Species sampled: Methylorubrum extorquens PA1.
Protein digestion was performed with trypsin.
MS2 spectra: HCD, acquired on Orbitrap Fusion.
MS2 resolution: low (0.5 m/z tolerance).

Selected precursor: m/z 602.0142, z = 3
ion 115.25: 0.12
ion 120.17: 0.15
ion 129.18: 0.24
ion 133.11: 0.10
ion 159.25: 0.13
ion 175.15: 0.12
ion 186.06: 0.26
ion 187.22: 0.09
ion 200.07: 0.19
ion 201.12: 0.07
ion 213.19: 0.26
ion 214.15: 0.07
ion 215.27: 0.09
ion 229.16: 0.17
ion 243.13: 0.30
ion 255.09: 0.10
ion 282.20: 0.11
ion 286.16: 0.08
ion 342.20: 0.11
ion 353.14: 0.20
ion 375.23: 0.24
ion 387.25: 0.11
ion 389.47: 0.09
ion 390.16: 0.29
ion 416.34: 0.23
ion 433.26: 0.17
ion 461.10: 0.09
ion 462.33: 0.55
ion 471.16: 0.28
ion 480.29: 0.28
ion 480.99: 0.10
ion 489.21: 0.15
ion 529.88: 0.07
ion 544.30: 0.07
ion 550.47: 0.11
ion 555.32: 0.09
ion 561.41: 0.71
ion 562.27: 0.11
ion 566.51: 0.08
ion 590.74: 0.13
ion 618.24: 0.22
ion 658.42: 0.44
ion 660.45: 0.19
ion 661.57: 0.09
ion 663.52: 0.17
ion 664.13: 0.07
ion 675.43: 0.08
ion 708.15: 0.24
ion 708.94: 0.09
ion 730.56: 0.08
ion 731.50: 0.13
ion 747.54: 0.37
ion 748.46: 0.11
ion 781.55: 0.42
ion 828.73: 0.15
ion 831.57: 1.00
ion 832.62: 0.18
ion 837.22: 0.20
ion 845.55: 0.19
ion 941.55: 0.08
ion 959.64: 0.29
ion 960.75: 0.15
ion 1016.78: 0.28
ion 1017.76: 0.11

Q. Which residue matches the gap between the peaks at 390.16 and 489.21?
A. gap=99.05; residue=valine (V); residue mass=99.07

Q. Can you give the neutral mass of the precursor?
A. 1803.021 Da, from (m/z − 1.00728) × 3.

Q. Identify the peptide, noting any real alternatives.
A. (+43.01)-AQFVWLGKPAIYLVR, 90%

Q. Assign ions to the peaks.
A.
| m/z | ion |
|---|---|
| 120.17 | imm(F) |
| 159.25 | imm(W) |
| 175.15 | y1 |
| 243.13 | b2 |
| 387.25 | y3 |
| 390.16 | b3 |
| 416.34 | y7++ |
| 480.29 | y8++ |
| 489.21 | b4 |
| 550.47 | y4 |
| 658.42 | y11++ |
| 663.52 | y5 |
| 675.43 | b5 |
| 708.15 | y12++ |
| 781.55 | y13++ |
| 831.57 | y7 |
| 832.62 | y7 iso1 |
| 845.55 | b7 or y14++ |
| 959.64 | y8 |
| 960.75 | y8 iso1 |
| 1016.78 | y9 |
| 1017.76 | y9 iso1 |

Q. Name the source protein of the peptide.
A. Methanol oxidation system protein MoxJ (moxJ, A0AAX3WCM5), residues 87 to 101 (shared; other genes: 2).

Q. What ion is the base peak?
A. At m/z 831.57: y7, corresponding to the last 7 residues (PAIYLVR), charge 1+.